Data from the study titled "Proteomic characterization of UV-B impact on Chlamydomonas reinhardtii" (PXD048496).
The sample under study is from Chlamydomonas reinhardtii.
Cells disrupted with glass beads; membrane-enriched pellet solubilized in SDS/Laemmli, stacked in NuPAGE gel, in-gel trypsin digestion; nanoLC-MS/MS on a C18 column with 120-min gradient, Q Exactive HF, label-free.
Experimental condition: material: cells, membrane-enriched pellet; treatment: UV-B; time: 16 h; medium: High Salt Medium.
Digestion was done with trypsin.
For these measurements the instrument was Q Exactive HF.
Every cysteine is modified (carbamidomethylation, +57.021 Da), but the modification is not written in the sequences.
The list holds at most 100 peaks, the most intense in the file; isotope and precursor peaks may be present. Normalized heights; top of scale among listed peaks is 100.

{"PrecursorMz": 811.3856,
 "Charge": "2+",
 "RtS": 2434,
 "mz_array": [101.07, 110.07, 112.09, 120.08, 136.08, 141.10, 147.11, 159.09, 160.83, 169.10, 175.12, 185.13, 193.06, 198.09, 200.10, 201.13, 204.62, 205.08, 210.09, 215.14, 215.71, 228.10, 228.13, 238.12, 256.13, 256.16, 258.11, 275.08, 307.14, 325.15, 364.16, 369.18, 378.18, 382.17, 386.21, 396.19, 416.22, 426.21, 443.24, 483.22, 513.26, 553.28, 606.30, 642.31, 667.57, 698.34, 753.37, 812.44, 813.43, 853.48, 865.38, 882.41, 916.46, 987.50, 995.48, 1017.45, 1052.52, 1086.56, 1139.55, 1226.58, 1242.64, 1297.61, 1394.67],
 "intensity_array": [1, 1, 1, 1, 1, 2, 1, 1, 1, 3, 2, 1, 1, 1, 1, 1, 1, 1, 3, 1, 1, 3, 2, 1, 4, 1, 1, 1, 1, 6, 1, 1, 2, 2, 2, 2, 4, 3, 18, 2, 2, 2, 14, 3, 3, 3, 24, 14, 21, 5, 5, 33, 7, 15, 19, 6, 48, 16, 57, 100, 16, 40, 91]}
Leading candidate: [+27.9949]-QAPASSGIEFYGPNR
Probability correct: 0.80
What each peak is: 1226.58 y11, 1394.67 y13, 1139.55 y10, 1052.52 y9, 1297.61 y12, 882.41 y7, 753.37 y6, 995.48 y8, 443.24 y4, 606.30 y5, 325.15 b3, 865.38 y7-NH3, 256.13 int PAS, 169.10 int AP, 210.09 b2-H2O, 426.21 y4-NH3, 228.10 b2, 396.19 b4, 378.18 b4-H2O, 386.21 y3, 175.12 y1, 483.22 b5, 141.10 int AP-CO, 307.14 b3-H2O, 238.12 int PAS-H2O, 369.18 y3-NH3, 200.10 a2, 136.08 immonium Y, 120.08 immonium F, 101.07 immonium Q, 112.09 immonium R-NH3